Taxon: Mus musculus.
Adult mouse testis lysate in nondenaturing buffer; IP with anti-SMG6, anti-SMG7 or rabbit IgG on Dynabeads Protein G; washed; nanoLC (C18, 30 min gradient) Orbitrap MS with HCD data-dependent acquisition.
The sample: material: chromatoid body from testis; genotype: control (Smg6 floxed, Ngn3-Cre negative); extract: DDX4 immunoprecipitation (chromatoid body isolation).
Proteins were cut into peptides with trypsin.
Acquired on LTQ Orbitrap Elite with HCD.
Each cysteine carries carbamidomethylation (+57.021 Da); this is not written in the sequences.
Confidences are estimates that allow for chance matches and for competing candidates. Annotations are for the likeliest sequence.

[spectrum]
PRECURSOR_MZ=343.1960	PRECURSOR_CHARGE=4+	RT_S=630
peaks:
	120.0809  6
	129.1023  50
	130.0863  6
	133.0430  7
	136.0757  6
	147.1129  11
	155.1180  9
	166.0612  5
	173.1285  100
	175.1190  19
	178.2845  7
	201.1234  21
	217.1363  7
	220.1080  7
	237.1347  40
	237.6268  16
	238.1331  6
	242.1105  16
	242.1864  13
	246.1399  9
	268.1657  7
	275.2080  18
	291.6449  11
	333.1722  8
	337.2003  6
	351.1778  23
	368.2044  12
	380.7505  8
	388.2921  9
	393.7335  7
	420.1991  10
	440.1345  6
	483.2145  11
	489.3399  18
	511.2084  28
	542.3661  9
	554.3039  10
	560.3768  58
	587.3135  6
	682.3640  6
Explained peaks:
147.1129  y1+
275.2080  y2+
388.2921  y3+
489.3399  y4+
560.3768  y5+
380.7505  y7++
237.1347  b2+
351.1778  b3+
511.2084  b4+
129.1023  y1-H2O+
130.0863  y1-NH3+
542.3661  y5-H2O+
483.2145  a4+
133.0430  immonium C(cam)
Possible identities:
#1 VHNCVSLATLKK (prob. 99%)
Intensity explained: 47%
Observed mass: 1368.755 Da
Order not shown by the fragments: V1-H2, S6-L7